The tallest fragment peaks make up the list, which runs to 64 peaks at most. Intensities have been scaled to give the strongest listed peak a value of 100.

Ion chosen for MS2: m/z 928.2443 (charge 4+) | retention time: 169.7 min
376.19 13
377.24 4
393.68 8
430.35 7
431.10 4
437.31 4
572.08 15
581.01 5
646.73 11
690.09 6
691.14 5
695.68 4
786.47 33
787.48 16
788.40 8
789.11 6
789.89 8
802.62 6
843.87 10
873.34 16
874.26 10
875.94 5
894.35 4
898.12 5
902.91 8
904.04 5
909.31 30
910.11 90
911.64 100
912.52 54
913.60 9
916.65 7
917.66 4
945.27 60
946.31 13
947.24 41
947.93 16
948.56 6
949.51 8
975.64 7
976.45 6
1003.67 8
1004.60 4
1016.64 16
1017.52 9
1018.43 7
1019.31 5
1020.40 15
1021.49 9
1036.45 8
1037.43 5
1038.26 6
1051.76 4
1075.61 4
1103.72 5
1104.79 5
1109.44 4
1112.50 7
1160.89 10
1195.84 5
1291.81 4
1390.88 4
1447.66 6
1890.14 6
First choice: (tmt)-TVPYNLVSGMVDAQLAPETDPVYFSPEALK(tmt) 99%
Modifications: a TMT 6/10/11-plex tag on the N-terminus and a TMT 6/10/11-plex tag on K30; Chemical formula: C164[13C]8H267N35[15N]2O51S; Calculated mass: 3708.9366 Da; Precursor error: +3.1 ppm; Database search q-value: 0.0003; Source protein: Myosin-2 heavy chain (PAPYR_185, A0ABQ8UV24); Species: Paratrimastix pyriformis; Order not shown by the fragments: T1-V2, P3-V7, G9-M10, D12-Q14, P17-Y23, P26-L29
Matched peaks: y(1) 376.19; y(5) 786.47; y(5)(2+) 393.68; y(6) 873.34; y(6)(2+) 437.31; y(7) 1020.40; y(14)(2+) 911.64; y(15)(2+) 947.24; y(16)(2+) 1003.67; y(19)(2+) 1160.89; b(2) 430.35; b(7) 1016.64; b(8) 1103.72; b(10) 1291.81; b(11) 1390.88; b(15)(2+) 909.31; b(16)(2+) 945.27; a(8) 1075.61; y(1) M+1 377.24; y(5) M+1 787.48; y(6) M+1 874.26; b(7) M+1 1017.52; y(7) M+1 1021.49

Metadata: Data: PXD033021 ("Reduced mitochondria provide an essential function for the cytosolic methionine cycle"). Taxonomy: Paratrimastix pyriformis. Sample details: material: cells; tmt channels: differential centrifugation subcellular fractions (LOPIT). Proteins were subjected to digestion with trypsin. Spectra were recorded on Orbitrap Fusion using CID fragmentation. The fragment scans are low resolution (about ±0.5 m/z).